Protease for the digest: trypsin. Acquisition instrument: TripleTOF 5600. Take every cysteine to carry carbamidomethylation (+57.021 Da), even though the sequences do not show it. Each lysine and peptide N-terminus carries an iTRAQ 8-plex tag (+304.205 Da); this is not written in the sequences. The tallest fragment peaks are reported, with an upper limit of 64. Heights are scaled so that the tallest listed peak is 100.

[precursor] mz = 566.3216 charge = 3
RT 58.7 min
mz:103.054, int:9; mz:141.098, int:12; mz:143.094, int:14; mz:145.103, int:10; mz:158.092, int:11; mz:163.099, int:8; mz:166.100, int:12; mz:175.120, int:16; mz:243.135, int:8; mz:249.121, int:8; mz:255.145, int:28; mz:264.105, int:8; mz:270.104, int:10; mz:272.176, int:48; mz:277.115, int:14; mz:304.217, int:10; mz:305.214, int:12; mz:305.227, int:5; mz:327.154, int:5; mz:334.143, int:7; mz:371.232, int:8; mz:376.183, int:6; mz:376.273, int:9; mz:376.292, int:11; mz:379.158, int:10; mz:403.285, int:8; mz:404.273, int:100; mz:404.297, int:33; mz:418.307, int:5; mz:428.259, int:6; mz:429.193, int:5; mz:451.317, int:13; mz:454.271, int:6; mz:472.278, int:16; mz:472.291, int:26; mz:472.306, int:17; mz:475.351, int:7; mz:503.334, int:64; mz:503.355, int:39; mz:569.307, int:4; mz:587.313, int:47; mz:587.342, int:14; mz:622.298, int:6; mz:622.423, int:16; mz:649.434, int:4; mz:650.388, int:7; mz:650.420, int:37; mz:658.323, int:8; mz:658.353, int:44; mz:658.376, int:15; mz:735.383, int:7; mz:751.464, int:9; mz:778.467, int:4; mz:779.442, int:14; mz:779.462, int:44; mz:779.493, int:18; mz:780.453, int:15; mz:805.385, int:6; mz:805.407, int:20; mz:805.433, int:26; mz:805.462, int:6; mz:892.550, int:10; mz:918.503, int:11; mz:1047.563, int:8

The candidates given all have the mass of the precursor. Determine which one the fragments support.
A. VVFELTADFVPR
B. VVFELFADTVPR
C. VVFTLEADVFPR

Choose B, VVFELFADTVPR. b and y ions that find a matching peak: 9 for A, 12 for B and 6 for C.

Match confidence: 0.99
Ions assigned: y2 272.176 | y5 587.313 | y6 658.353 | b4 779.462 | b2 503.355 | b3 650.420 | y2-NH3 255.145 | y7 805.433 | y4 472.291 | a3 622.423 | y1 175.120 | whole tag 305.214 | y1-NH3 158.092 | a1 376.292 | y8 918.503 | b5 892.550 | a4 751.464 | internal EL 243.135 | y9 1047.563 | a2 475.351 | internal FAD 334.143 | y4-H2O 454.271 | y5-H2O 569.307